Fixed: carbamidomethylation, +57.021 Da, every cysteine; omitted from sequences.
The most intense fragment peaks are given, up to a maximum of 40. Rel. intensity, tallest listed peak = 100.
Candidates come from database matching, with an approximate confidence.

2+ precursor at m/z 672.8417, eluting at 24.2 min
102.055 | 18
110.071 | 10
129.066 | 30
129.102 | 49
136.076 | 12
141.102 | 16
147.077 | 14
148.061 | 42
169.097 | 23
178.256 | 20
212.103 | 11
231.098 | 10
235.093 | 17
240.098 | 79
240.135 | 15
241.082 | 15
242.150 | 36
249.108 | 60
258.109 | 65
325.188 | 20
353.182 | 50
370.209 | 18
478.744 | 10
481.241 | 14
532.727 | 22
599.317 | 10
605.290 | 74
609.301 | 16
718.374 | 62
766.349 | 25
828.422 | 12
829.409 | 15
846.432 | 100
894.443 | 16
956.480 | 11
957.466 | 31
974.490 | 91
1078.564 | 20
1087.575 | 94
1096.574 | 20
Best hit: EQLQQIRAETE
Confidence in the match: 99%
Mods: none; Theoretical neutral mass: 1343.6681 Da; Precursor mass error: +0.5 ppm; Bonds covered: 7 of 10; Taxon: Homo sapiens; Neutral mass: 1343.669 Da; Order not fixed by the main ion series: E1-Q2, R7-E9
Peak assignments:
102.06  a1+
148.06  y1+
231.10  y2-H2O+
240.10  b2-H2O+
241.08  b2-NH3+
242.15  int. QL
249.11  y2+
258.11  b2+
353.18  b3-H2O+
370.21  int. QLQ
478.74  y8-H2O++
481.24  b4-H2O+
599.32  b10++
605.29  y5+
609.30  b5-H2O+
718.37  y6+
828.42  y7-H2O+
829.41  y7-NH3+
846.43  y7+
956.48  y8-H2O+
957.47  y8-NH3+
974.49  y8+
1078.56  b9-H2O+
1087.58  y9+
1096.57  b9+

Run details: Biological source: Homo sapiens. Sample conditions: material: cell lysate affinity pull-down; extract: anti-HA pull-down. Cleavage enzyme: Glu-C. Which instrument and fragmentation? Orbitrap Fusion Lumos and HCD.